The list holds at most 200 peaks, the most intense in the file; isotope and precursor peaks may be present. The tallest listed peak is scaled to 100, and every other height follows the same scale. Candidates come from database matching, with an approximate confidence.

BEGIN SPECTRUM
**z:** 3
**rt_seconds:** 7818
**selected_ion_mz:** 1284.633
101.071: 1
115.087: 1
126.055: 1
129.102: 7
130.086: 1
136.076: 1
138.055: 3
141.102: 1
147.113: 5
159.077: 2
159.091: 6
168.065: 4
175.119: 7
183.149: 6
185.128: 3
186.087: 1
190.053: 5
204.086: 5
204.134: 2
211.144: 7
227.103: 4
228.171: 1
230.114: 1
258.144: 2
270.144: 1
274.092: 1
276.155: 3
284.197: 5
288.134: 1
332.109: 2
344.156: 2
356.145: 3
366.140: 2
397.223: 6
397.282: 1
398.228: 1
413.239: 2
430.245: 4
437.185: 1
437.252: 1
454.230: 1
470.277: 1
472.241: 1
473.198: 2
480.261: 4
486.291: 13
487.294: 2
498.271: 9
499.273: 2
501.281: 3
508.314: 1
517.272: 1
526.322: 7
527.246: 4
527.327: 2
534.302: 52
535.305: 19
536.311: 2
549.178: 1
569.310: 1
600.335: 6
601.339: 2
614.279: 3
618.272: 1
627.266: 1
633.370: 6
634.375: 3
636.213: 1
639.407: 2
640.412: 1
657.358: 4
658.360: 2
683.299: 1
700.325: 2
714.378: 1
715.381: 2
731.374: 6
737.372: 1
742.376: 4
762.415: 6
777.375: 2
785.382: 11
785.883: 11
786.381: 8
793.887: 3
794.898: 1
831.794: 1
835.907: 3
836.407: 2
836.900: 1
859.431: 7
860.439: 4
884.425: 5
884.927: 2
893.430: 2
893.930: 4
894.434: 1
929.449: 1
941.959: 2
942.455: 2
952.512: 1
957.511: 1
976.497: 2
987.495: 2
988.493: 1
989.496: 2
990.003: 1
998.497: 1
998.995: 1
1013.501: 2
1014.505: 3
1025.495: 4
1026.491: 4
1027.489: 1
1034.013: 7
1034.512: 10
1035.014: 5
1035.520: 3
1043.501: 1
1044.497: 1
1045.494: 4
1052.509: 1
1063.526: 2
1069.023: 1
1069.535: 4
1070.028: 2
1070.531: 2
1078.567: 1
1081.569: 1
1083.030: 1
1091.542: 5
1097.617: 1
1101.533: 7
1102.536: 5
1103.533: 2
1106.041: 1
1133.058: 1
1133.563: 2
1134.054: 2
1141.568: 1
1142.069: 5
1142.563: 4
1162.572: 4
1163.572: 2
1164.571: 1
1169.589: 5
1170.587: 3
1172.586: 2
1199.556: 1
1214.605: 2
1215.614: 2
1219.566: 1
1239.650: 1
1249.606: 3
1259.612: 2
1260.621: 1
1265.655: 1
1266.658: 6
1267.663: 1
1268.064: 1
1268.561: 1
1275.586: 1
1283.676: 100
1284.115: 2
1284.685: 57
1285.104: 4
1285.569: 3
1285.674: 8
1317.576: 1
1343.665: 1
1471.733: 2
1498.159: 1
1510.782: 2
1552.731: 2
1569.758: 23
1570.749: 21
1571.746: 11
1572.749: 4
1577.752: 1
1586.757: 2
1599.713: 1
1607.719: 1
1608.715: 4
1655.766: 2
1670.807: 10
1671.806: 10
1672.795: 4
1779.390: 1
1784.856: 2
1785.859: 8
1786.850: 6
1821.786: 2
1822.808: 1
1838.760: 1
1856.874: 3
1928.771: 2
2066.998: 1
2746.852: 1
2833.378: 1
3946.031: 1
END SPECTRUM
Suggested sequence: SAGQEN[Deamidated]LETLKSPETQAPLWTPEEINQGAMNPLEK (secure)
Modifications: deamidation on N6 | Formula: C166H263N43O60S | Matched intensity: 44% | Cleavages seen: 23 of 34 | Taxon: Homo sapiens | Order not fixed by the main ion series: S1-A2, G3-Q4, N6-L10, P13-T15, P22-E23, G28-A29, P32-L33
Interpreted peaks: imm. Q (101.071); y1-H2O (129.102); y1-NH3 (130.086); y1 (147.113); b2 (159.077); imm. W (159.091); int. PL-CO (183.149); int. GQ (186.087); int. PL (211.144); int. PE (227.103); int. TQ (230.114); y2-H2O (258.144); y2 (276.155); int. WT (288.134); b4 (344.156); int. PEE (356.145); int. PLW (397.223); int. PLW M+1 (398.228); int. NPLE (454.230); b5 (473.198); y4 (486.291); y4 M+1 (487.294); int. PLWT (498.271); int. PLWT M+1 (499.273); int. PETQA (527.246); y5 (600.335); y5 M+1 (601.339); b7-H2O (683.299); y6 (731.374); y14^2+ (785.382); y14^2+ M+1 (785.883); y14^2+ M+2 (786.381); b15^2+ (793.887); y15^2+ (835.907); y15^2+ M+1 (836.407); y8 (859.431); y8 M+1 (860.439); b17-H2O^2+ (884.425); b17-H2O^2+ M+1 (884.927); b17^2+ (893.430); b18^2+ (941.959); b18^2+ M+1 (942.455); y9 (987.495); y9 M+1 (988.493); b19-H2O^2+ (989.496); b19-H2O^2+ M+1 (990.003); b19^2+ (998.497); b19^2+ M+1 (998.995); y18-NH3^2+ (1025.495); y18^2+ (1034.013); y18^2+ M+1 (1034.512); y18^2+ M+2 (1035.014); y18^2+ M+3 (1035.520); b10 (1044.497); y19^2+ (1069.535); y19^2+ M+1 (1070.028); y19^2+ M+2 (1070.531); b20-NH3^2+ (1083.030); b20^2+ (1091.542); y10 (1101.533); y10 M+1 (1102.536); y10 M+2 (1103.533); b21-H2O^2+ (1133.058); b21-H2O^2+ M+1 (1133.563); b21^2+ (1142.069); b21^2+ M+1 (1142.563); b11 (1172.586); y11 (1214.605); y11 M+1 (1215.614); b12 (1259.612); b12 M+1 (1260.621); y12 (1343.665); y14-NH3 (1552.731); y14 (1569.758); y14 M+1 (1570.749); y14 M+2 (1571.746); y14 M+3 (1572.749); b15 (1586.757); y15 (1670.807); y15 M+1 (1671.806); y15 M+2 (1672.795); b17 (1785.859); b17 M+1 (1786.850); y16 (1856.874); y18 (2066.998)

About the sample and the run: The sample derives from Homo sapiens. The sample: method: strong cation exchange fractionation; extract: strong cation exchange peptide fraction; fraction: SCX fraction 3. Proteins were subjected to digestion with trypsin. These are HCD spectra.